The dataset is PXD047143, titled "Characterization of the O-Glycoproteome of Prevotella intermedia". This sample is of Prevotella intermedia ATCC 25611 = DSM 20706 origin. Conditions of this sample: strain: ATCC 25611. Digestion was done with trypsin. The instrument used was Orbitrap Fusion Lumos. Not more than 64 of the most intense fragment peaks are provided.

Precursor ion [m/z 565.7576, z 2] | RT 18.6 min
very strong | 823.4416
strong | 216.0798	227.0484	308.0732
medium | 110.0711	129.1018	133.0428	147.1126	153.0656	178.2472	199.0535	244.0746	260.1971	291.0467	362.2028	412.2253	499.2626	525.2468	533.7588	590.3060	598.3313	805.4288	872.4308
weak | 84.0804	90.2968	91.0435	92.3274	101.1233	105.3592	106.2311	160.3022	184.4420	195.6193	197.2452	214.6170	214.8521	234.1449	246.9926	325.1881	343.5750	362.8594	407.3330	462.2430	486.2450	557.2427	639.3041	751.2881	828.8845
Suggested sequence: C[+57.0215]M[+15.9949]PQVHGASK (99%)
Elemental formula: C45H75N15O15S2 | Mass error: -0.2 ppm | Intensity explained: 58% | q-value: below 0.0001 | Observed mass: 1129.501 Da | Residues the ladder does not order: C1-M2, P3-Q4, G7-A8
Peak labels: 84.0804 (imm(K-NH3)); 110.0711 (imm(H)); 129.1018 (y1-H2O); 133.0428 (a1); 147.1126 (y1); 234.1449 (y2); 244.0746 (b2-CH4SO); 308.0732 (b2); 325.1881 (internal PQV); 362.2028 (y4); 412.2253 (y8²⁺); 462.2430 (internal PQVH); 499.2626 (y5); 533.7588 (precursor-CH4SO²⁺); 557.2427 (precursor-NH3²⁺); 590.3060 (internal PQVHGA); 598.3313 (y6); 805.4288 (y8-H2O); 823.4416 (y8)